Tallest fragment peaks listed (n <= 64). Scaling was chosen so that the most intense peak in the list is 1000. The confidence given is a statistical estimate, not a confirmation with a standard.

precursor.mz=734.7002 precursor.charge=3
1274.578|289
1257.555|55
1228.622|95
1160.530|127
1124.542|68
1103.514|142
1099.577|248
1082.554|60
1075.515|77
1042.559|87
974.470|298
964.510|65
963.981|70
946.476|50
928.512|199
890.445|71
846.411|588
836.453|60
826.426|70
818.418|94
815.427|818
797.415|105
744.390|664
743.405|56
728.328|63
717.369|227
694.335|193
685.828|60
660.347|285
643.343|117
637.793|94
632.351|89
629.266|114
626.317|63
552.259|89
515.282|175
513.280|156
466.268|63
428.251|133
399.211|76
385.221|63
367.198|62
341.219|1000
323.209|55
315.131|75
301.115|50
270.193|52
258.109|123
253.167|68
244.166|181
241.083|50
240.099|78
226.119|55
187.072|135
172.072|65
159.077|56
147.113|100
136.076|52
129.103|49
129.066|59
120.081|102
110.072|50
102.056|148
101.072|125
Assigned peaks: {"147.113": "y1", "244.166": "y2", "341.219": "y3", "428.251": "y4", "515.282": "y5", "643.343": "y6", "744.390": "y7", "815.427": "y8", "928.512": "y9", "1042.559": "y10", "1099.577": "y11", "1228.622": "y12", "270.193": "b2", "385.221": "b3", "513.280": "b4", "660.347": "b5", "717.369": "b6", "846.411": "b7", "974.470": "b8", "1103.514": "b9", "552.259": "b9^2", "1160.530": "b10", "1274.578": "b11", "637.793": "b11^2", "694.335": "b12^2", "129.103": "y1-H2O", "323.209": "y3-H2O", "626.317": "y6-NH3", "797.415": "y8-H2O", "399.211": "y8-H2O^2", "1082.554": "y11-NH3", "253.167": "b2-NH3", "1257.555": "b11-NH3", "685.828": "b12-NH3^2", "632.351": "a5", "818.418": "a7", "946.476": "a8", "1075.515": "a9", "159.077": "internal GE-CO", "172.072": "internal GN", "187.072": "internal GE", "240.099": "internal EQ-H2O", "258.109": "internal EQ", "301.115": "internal EGN", "315.131": "internal GEQ", "101.072": "immonium Q", "102.056": "immonium E", "120.081": "immonium F"}
Ranking:
  IRDQFGEQEGNLATQSSPPK 0.99
PTMs: none; Elemental formula: C93H148N28O34; Calculated monoisotopic mass: 2201.0713 Da; Share of listed intensity explained: 89%; Bonds covered: 18 of 19; Taxon: Homo sapiens

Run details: The analysed material came from Homo sapiens. The sample: material: stimulated saliva; extract: LysC and trypsin digest; method: nano-LC C18 reversed phase, Q Exactive HF, top12 DDA HCD. enzyme=trypsin. Fragmentation = HCD.